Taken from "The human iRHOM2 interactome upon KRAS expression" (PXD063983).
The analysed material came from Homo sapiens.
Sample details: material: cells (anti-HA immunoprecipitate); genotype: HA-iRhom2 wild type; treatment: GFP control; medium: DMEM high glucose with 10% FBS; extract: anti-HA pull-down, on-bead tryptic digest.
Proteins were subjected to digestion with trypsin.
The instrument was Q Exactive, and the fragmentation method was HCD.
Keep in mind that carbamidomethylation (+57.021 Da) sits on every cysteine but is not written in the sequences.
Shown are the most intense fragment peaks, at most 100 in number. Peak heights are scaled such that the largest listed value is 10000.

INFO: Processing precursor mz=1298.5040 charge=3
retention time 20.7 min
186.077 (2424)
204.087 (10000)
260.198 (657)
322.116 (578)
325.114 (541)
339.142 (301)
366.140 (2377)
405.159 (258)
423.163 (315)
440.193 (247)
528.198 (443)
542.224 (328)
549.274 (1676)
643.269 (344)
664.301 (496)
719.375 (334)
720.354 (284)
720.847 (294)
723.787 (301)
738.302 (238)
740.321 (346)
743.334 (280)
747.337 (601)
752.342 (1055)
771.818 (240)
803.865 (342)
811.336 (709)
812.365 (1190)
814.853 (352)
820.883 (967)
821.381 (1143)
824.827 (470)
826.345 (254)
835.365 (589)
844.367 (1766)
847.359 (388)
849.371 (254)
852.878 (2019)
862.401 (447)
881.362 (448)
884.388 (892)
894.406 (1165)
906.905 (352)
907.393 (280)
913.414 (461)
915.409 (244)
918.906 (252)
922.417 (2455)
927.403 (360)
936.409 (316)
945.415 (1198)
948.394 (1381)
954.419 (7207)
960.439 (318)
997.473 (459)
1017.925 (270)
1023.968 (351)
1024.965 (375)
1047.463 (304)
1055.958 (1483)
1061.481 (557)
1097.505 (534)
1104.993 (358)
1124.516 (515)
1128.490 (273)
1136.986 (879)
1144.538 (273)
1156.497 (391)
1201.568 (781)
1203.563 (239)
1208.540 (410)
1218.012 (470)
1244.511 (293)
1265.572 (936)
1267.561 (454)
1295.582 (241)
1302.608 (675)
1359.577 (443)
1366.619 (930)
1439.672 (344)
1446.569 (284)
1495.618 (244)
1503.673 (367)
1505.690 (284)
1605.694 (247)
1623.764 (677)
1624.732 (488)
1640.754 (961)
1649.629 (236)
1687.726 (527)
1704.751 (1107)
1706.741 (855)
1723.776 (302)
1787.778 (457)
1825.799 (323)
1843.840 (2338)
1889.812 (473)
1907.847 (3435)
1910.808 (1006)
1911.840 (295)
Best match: SN[+2188.7398]HTGFLHM[+15.9949]DCEIK
Conf.: 0.90
Explained intensity: 55%
Cleavages seen: 10 of 13
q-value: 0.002
Observed mass: 3892.490 Da
Peak labels: 260.198 [y2]; 549.274 [y4]; 664.301 [y5]; 811.336 [y6]; 948.394 [y7]; 1061.481 [y8]; 1208.540 [y9]; 1265.572 [y10]; 1366.619 [y11]; 1503.673 [y12]; 752.342 [y12²⁺]; 339.142 [b3]; 440.193 [b4]; 1156.497 [b10]; 747.337 [y6-CH4SO]; 1201.568 [y10-CH4SO]; 1439.672 [y12-CH4SO]; 743.334 [y12-H2O²⁺]; 322.116 [b3-NH3]; 423.163 [b4-NH3]; 1128.490 [a10]; 186.077 [HexNAc-H2O]; 204.087 [HexNAc]; 366.140 [HexHexNAc]; 528.198 [Hex2HexNAc]; 852.878 [Y0²⁺]; 954.419 [Y1²⁺]; 1055.958 [Y2²⁺]; 1136.986 [Y3²⁺]; 1218.012 [Y4²⁺]; 1704.751 [Y0]; 1907.847 [Y1]